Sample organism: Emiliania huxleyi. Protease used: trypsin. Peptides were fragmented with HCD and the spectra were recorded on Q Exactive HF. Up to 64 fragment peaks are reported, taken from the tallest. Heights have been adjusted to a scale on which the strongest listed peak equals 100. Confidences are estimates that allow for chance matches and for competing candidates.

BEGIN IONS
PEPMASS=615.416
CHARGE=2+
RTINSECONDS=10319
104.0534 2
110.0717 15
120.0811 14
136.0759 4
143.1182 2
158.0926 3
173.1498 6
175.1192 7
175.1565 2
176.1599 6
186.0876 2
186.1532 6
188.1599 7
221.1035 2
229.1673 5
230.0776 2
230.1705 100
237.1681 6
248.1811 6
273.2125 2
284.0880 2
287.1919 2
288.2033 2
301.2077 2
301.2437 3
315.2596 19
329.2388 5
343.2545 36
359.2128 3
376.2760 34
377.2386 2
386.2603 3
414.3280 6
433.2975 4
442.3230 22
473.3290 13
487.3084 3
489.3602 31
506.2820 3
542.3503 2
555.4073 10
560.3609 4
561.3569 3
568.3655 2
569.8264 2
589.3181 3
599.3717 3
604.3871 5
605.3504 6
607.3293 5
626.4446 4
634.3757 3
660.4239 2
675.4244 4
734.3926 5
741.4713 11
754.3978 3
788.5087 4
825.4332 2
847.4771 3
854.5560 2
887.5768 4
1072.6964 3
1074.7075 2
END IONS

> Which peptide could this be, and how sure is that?
#1 (+229.16)-LVLADLK(+229.16) | 0.99

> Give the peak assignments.
230.1705  tag ion
315.2596  a1
343.2545  b1
376.2760  y1
414.3280  a2
442.3230  b2
489.3602  y2
555.4073  b3
604.3871  y3
626.4446  b4
675.4244  y4
741.4713  b5
788.5087  y5
854.5560  b6
887.5768  y6

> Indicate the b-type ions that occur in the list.
b1, b2, b3, b4, b5 and b6.

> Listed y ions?
y1, y2, y3, y4, y5 and y6.

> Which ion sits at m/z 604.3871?
Ion y3 is the peak at m/z 604.3871: the last 3 residues (DLK), charge 1+.

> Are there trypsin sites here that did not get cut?
Missed cleavages: none.